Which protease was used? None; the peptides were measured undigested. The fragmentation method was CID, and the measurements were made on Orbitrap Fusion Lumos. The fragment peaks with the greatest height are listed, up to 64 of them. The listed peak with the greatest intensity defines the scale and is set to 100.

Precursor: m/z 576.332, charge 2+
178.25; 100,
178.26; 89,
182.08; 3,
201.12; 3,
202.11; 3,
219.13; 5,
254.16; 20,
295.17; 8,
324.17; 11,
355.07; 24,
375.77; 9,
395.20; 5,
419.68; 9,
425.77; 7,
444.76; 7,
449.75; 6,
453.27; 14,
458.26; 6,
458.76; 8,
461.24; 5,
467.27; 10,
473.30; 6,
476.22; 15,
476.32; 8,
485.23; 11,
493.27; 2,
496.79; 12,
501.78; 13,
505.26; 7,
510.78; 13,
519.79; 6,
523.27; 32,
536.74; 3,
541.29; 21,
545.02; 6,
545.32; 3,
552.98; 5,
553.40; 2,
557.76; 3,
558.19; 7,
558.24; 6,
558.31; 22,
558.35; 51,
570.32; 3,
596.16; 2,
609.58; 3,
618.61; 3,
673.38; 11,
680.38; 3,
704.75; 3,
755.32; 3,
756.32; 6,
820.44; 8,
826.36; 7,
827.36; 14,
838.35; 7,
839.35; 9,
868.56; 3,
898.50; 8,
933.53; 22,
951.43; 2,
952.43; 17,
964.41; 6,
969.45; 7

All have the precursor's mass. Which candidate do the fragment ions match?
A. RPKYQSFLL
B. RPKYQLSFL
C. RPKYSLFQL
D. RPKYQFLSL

Answer D: RPKYQFLSL. b and y ions matched: 6 for A, 6 for B, 5 for C and 10 for D.

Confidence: confident
Annotated peaks:
933.53  b7
254.16  b2
510.78  b8 2+
501.78  b8-H2O 2+
673.38  b5
467.27  b7 2+
820.44  b6
458.76  b7-NH3 2+
898.50  y7
458.26  b7-H2O 2+
449.75  y7 2+
219.13  y2
545.32  b4
201.12  y2-H2O